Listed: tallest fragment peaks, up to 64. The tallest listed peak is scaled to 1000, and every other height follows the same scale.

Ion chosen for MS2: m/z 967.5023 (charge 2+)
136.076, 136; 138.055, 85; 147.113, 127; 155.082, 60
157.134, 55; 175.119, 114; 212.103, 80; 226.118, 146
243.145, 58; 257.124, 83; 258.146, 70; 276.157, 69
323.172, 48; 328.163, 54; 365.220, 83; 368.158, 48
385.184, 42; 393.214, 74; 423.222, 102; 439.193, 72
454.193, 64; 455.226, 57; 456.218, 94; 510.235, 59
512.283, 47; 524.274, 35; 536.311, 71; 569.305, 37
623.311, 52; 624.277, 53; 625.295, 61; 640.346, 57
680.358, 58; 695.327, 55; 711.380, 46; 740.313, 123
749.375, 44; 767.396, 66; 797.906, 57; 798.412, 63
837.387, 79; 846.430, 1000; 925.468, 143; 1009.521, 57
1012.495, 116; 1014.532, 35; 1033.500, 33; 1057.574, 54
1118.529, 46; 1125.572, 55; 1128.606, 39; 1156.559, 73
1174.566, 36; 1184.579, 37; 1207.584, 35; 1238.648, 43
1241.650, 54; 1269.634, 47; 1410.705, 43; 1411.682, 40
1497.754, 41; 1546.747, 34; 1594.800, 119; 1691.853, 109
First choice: KNPPSGDLLSPYELFEK
How sure: 0.99
Other possibilities: none in contention
Chemical formula: C89H136N20O28 | Bond coverage: 13 of 16 | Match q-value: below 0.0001 | Neutral mass: 1932.990 Da | Order taken from the database: K1-N2, G6-D7, P11-Y12
Identified fragments: imm(Y) at 136.076, y1 at 147.113, int(NP) at 212.103, b2-NH3 at 226.118, b2 at 243.145, y2-H2O at 258.146, y2 at 276.157, b3-NH3 at 323.172, y3 at 423.222, int(PPSGD) at 454.193, b5 at 524.274, y4 at 536.311, y13^2 at 749.375, y14^2 at 797.906, y14^2 13C at 798.412, y15^2 at 846.430, y7 at 925.468, b10 at 1009.521, y8 at 1012.495, y9 at 1125.572, y10 at 1238.648, a12 at 1241.650, b12 at 1269.634, y12 at 1410.705, y13 at 1497.754, y14 at 1594.800, y15 at 1691.853

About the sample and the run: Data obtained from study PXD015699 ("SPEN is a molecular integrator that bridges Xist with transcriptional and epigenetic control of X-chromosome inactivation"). The sample derives from Mus musculus. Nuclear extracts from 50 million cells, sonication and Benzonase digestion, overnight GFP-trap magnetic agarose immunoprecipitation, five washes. Sample conditions: material: nuclear extract; extract: GFP-trap immunoprecipitate. Proteins were proteolysed with trypsin. Fragmentation was carried out by HCD, with Q Exactive HF-X as the instrument.